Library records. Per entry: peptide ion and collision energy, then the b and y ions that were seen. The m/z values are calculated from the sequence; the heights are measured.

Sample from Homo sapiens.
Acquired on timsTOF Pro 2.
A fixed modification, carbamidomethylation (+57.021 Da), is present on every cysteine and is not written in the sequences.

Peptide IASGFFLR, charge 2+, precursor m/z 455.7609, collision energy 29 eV
  mass_to_charge=272.160; relInt=953; annotation=b3
  mass_to_charge=435.271; relInt=790; annotation=y3
  mass_to_charge=582.340; relInt=616; annotation=y4
  mass_to_charge=639.361; relInt=651; annotation=y5
  mass_to_charge=726.393; relInt=500; annotation=y6
  mass_to_charge=797.430; relInt=999; annotation=y7

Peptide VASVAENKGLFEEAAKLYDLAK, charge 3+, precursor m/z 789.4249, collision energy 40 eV
  mass_to_charge=258.145; relInt=88; annotation=b3
  mass_to_charge=331.234; relInt=506; annotation=y3
  mass_to_charge=357.213; relInt=432; annotation=b4
  mass_to_charge=461.274; relInt=628; annotation=y8^2
  mass_to_charge=496.792; relInt=999; annotation=y9^2
  mass_to_charge=557.293; relInt=189; annotation=b6
  mass_to_charge=558.806; relInt=493; annotation=b11^2
  mass_to_charge=561.314; relInt=776; annotation=y10^2
  mass_to_charge=609.324; relInt=391; annotation=y5
  mass_to_charge=623.327; relInt=601; annotation=b12^2
  mass_to_charge=722.408; relInt=628; annotation=y6
  mass_to_charge=723.367; relInt=364; annotation=b14^2
  mass_to_charge=784.422; relInt=810; annotation=y14^2
  mass_to_charge=822.933; relInt=567; annotation=b16^2
  mass_to_charge=848.469; relInt=614; annotation=y15^2
  mass_to_charge=850.503; relInt=169; annotation=y7
  mass_to_charge=905.491; relInt=472; annotation=y16^2
  mass_to_charge=921.540; relInt=297; annotation=y8
  mass_to_charge=969.536; relInt=547; annotation=b10
  mass_to_charge=970.012; relInt=432; annotation=y17^2
  mass_to_charge=992.578; relInt=472; annotation=y9
  mass_to_charge=1005.531; relInt=661; annotation=y18^2
  mass_to_charge=1018.520; relInt=601; annotation=b19^2
  mass_to_charge=1098.581; relInt=446; annotation=y20^2
  mass_to_charge=1110.581; relInt=459; annotation=b21^2
  mass_to_charge=1121.620; relInt=452; annotation=y10
  mass_to_charge=1134.099; relInt=513; annotation=y21^2

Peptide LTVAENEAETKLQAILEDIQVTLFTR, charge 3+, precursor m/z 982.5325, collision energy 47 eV
  mass_to_charge=536.319; relInt=662; annotation=y4
  mass_to_charge=736.435; relInt=587; annotation=y6
  mass_to_charge=828.410; relInt=874; annotation=b8
  mass_to_charge=864.494; relInt=275; annotation=y7
  mass_to_charge=985.010; relInt=637; annotation=b18^2
  mass_to_charge=995.073; relInt=637; annotation=y17^2
  mass_to_charge=1092.605; relInt=325; annotation=y9
  mass_to_charge=1159.634; relInt=112; annotation=y20^2
  mass_to_charge=1299.679; relInt=487; annotation=b12
  mass_to_charge=1334.731; relInt=961; annotation=y11
  mass_to_charge=1366.229; relInt=649; annotation=y24^2
  mass_to_charge=1427.738; relInt=999; annotation=b13